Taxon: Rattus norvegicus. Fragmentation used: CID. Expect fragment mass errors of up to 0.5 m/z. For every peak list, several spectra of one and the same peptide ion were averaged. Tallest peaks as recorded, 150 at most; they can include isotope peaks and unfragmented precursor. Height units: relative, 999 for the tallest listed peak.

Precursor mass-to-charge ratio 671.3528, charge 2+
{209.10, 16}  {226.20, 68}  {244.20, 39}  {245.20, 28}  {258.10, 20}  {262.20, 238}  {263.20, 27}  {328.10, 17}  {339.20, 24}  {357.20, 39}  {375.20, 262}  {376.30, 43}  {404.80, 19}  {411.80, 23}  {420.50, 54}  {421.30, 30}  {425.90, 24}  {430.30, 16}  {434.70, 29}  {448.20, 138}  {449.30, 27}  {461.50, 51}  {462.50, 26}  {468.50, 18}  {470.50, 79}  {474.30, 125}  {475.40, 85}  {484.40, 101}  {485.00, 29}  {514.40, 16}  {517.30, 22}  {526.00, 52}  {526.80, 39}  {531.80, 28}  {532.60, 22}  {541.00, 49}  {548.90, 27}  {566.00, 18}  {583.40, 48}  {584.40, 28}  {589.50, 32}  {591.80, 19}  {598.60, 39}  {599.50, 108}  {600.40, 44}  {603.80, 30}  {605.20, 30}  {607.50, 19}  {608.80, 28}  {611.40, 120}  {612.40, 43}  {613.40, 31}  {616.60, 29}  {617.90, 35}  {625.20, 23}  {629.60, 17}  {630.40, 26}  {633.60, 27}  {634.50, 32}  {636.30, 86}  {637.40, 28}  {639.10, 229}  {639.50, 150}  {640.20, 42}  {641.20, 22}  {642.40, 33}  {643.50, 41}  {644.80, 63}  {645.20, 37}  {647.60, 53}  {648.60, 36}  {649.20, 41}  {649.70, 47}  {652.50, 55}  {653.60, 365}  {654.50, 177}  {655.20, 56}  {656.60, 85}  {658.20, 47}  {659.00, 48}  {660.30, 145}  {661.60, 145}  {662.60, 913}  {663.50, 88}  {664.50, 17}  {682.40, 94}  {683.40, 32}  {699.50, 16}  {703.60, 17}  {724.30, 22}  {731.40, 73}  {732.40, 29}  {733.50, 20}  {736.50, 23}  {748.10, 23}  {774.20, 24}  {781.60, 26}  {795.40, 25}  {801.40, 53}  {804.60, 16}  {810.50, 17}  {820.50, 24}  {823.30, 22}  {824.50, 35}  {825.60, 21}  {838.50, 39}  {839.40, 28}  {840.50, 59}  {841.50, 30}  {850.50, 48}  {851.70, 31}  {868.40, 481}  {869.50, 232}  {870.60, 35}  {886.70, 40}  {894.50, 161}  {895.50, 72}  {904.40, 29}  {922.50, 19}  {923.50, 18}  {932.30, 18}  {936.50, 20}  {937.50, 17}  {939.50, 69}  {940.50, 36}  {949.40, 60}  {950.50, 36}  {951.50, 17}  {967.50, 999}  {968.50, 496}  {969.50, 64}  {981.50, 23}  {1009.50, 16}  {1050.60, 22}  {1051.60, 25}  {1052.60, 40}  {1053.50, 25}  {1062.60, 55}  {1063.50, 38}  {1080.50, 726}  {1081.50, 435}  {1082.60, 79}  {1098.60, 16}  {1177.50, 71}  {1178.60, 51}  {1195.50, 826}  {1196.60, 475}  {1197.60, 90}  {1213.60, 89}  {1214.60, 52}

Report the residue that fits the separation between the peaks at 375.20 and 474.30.
Peak-to-peak difference 99.10; matches valine (V), residue mass 99.07.

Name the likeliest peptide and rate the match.
Q[-17.0265]YM[+15.9949]PVIHVLSR [very strong]

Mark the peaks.
262.20 is y2, 375.20 is y3, 474.30 is y4, 611.40 is y5, 731.40 is b6, 868.40 is b7, 967.50 is b8, 484.40 is b8(2+), 1080.50 is b9, 357.20 is y3-H2O, 1050.60 is y9-NH3, 1213.60 is y10-NH3, 258.10 is b2-NH3, 1062.60 is b9-H2O, 662.60 is precursor-H2O(2+), 376.30 is y3 iso1, 612.40 is y5 iso1, 732.40 is b6 iso1, 869.50 is b7 iso1, 968.50 is b8 iso1, 1081.50 is b9 iso1, 1214.60 is y10-NH3 iso1

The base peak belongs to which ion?
The ion b8 accounts for m/z 967.50: the first 8 residues (QYMPVIHV), charge 1+.

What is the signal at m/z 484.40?
The peak at m/z 484.40 is assigned to b8(2+), which represents the first 8 residues (QYMPVIHV), charge 2+.